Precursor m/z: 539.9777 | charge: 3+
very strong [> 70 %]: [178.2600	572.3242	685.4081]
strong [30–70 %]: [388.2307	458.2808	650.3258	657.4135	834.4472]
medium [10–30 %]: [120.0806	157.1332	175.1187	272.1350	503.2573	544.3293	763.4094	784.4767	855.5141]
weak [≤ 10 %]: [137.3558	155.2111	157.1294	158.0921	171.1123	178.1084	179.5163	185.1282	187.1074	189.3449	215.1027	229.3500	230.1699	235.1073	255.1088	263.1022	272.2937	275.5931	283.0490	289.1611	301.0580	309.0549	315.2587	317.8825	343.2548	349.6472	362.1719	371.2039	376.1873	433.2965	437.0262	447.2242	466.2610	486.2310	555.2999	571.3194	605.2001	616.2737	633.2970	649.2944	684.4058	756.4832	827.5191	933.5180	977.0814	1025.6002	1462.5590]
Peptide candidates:
* (+229.16)-LDNLVAIFDVNR: secure, 99%
Molecular formula: C70[13C]4H121N18[15N]O21; Theoretical neutral mass: 1616.9089 Da; Precursor mass error: +1.5 ppm; Intensity explained: 81%; Bonds covered: 11 of 11; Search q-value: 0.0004; Observed mass: 1616.911 Da
Labelled peaks:
b3	572.3242
b4	685.4081
y7	834.4472
y5	650.3258
a4	657.4135
y3	388.2307
b2	458.2808
b5	784.4767
y4	503.2573
y6	763.4094
b6	855.5141
y1	175.1187
a3	544.3293
AI-CO internal	157.1332
imm(F)	120.0806
y2-NH3	272.1350
whole tag	230.1699
FD internal	263.1022
b1	343.2548
y3-NH3	371.2039
a5	756.4832
y8	933.5180
IFD internal	376.1873
y4-NH3	486.2310
AIFD internal	447.2242
AI internal	185.1282
y2	289.1611
a1	315.2587
y5-NH3	633.2970
FD-CO internal	235.1073
DV-CO internal	187.1074
b3-NH3	555.2999
FDV internal	362.1719
a6	827.5191
y1-NH3	158.0921
DV internal	215.1027
VA internal	171.1123

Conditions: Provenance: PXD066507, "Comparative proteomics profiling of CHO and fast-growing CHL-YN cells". Biological source: Cricetulus griseus. Protein digestion was performed with trypsin. MS/MS on Orbitrap Fusion Lumos, fragmentation by HCD.